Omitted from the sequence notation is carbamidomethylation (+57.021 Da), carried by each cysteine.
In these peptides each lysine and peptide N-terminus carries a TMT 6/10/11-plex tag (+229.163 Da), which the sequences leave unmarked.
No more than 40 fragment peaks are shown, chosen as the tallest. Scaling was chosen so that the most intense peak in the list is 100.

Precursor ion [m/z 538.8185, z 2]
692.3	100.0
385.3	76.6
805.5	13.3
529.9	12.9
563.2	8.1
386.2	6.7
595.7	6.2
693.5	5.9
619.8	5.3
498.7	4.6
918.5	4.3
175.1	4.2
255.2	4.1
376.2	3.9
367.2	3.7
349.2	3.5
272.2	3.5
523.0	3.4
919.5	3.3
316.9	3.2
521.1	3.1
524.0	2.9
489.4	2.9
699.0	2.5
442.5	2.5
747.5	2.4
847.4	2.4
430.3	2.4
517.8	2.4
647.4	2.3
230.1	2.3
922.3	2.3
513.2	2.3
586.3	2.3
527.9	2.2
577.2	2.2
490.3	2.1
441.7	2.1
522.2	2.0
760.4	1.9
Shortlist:
- SIFDLPR	near certain
Modifications: only the fixed ones
Chemical formula: C47[13C]4H82N11[15N]O13
Precursor mass error: -0.4 ppm
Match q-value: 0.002
Neutral mass: 1075.622 Da
Labelled peaks:
175.1 → y1
255.2 → y2-NH3
272.2 → y2
367.2 → y3-H2O
385.3 → y3
386.2 → y3 isotope
430.3 → b2
529.9 → precursor-H2O(2+)
577.2 → b3
647.4 → y5
692.3 → b4
693.5 → b4 isotope
760.4 → y6
805.5 → b5

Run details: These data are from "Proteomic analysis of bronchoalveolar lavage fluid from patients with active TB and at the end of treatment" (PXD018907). The origin of the sample is Homo sapiens. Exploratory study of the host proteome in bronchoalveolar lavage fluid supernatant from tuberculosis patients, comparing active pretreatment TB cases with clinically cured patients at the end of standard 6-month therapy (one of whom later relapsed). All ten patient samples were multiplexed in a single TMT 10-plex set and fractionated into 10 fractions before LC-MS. The sample: material: bronchoalveolar lavage fluid supernatant; mixed groups: active TB pretreatment and end of treatment in one TMT set; extract: albumin and IgG depleted, C18 StageTip fractionated peptides; fraction: fraction 5. Proteolysis was carried out with trypsin. Instrument used: Orbitrap Fusion Lumos. Fragmentation used: CID. The fragment scans are low resolution (about ±0.5 m/z).